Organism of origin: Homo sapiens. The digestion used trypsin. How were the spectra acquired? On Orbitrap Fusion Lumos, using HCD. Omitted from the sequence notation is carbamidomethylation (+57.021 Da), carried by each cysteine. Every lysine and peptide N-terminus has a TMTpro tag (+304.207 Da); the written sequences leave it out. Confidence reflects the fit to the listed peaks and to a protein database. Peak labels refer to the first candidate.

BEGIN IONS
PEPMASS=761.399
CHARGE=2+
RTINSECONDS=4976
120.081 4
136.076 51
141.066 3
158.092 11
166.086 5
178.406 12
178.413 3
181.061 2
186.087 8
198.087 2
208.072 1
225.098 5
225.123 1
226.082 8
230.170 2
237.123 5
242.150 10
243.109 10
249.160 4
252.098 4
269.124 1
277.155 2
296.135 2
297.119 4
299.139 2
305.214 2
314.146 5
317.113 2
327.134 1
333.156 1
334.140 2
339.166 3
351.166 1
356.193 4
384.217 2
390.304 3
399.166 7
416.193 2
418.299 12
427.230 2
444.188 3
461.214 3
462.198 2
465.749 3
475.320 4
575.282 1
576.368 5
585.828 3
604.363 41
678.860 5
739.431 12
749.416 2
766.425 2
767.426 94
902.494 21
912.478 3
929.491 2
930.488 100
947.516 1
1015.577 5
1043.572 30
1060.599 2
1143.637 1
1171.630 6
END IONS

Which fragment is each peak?
166.086: y1 | 237.123: y2 | 351.166: y3 | 418.299: b1 | 475.320: b2 | 604.363: b3 | 767.426: b4 | 930.488: b5 | 1043.572: b6 | 1171.630: b7 | 333.156: y3-H2O | 334.140: y3-NH3 | 461.214: y4-H2O | 462.198: y4-NH3 | 575.282: y5-NH3 | 749.416: b4-H2O | 912.478: b5-H2O | 390.304: a1 | 576.368: a3 | 739.431: a4 | 902.494: a5 | 1015.577: a6 | 1143.637: a7 | 158.092: internal NA-CO | 186.087: internal NA | 242.150: internal LQ | 243.109: internal QN | 249.160: internal YL-CO | 277.155: internal YL | 299.139: internal YY-CO | 314.146: internal QNA | 327.134: internal YY | 356.193: internal LQN | 427.230: internal LQNA | 120.081: imm F | 136.076: imm Y | 305.214: cleaved tag

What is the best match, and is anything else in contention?
LGEYYLQNAF
Probability: 0.99

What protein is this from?
Alpha-fetoprotein (AFP, P02771), residues 422 to 431.

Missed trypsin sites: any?
There are none.

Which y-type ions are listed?
y1, y2 and y3.

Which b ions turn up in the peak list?
b1, b2, b3, b4, b5, b6 and b7.